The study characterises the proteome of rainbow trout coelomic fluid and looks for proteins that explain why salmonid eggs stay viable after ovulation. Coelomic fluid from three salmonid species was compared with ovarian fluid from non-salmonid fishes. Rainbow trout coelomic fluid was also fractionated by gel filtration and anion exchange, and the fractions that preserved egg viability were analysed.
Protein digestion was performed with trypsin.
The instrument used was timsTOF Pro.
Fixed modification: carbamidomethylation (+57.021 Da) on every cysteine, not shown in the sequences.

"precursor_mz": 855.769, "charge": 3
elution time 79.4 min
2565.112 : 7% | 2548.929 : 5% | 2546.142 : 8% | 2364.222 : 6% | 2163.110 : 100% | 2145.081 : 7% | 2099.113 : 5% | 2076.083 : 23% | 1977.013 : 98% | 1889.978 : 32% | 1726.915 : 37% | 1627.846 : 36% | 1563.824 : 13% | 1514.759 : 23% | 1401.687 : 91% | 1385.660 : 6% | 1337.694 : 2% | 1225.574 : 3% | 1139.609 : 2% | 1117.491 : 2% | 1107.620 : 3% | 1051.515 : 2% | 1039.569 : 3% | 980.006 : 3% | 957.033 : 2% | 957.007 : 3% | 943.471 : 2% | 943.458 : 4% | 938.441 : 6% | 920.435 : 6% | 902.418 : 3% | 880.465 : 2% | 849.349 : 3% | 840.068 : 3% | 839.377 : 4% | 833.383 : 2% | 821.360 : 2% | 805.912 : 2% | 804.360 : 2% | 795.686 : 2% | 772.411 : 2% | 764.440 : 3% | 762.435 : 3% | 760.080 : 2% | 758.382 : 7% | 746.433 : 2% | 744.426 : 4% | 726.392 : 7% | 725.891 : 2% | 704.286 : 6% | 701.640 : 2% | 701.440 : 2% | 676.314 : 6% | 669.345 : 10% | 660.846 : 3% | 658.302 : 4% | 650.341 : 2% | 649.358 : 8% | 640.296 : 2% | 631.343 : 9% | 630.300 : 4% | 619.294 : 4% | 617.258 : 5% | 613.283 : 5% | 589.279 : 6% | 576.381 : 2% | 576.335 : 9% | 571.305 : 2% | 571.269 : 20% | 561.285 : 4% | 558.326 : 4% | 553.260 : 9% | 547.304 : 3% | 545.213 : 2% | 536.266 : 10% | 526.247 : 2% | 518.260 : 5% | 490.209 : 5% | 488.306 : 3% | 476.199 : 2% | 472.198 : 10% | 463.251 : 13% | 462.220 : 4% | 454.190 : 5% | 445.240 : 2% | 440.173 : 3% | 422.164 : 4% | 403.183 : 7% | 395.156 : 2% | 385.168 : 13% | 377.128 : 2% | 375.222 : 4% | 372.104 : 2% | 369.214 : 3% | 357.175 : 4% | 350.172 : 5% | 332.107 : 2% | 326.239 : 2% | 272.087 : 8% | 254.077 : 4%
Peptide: DSSISVSYVIIPM[Oxidation]TLGNHM[Oxidation]IEVK (almost certain, 99%)
Mods: oxidation on M13 and oxidation on M19
Intensity explained: 69%
Backbone bonds with an ion: 12 of 22
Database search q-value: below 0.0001
Order taken from the database: D1-I4, P12-L15, G16-N17, H18-M19, E21-K23
Fragment annotation:
- 272.09: b3-H2O
- 350.17: internal VSY
- 375.22: y3
- 385.17: b4-H2O
- 403.18: b4
- 462.22: a5
- 463.25: internal SYVI
- 472.20: b5-H2O
- 488.31: y4
- 490.21: b5
- 561.29: a6
- 571.27: b6-H2O
- 589.28: b6
- 658.30: b7-H2O
- 676.31: b7
- 772.41: y6
- 805.91: y14-NH3++
- 821.36: b8-H2O
- 839.38: b8
- 920.44: b9-H2O
- 938.44: b9
- 943.47: y8
- 980.01: y17-H2O++
- 1051.52: b10
- 1401.69: y12
- 1514.76: y13
- 1627.85: y14
- 1726.92: y15
- 1889.98: y16
- 1977.01: y17
- 2076.08: y18
- 2099.11: y19-CH4SO
- 2145.08: y19-H2O
- 2163.11: y19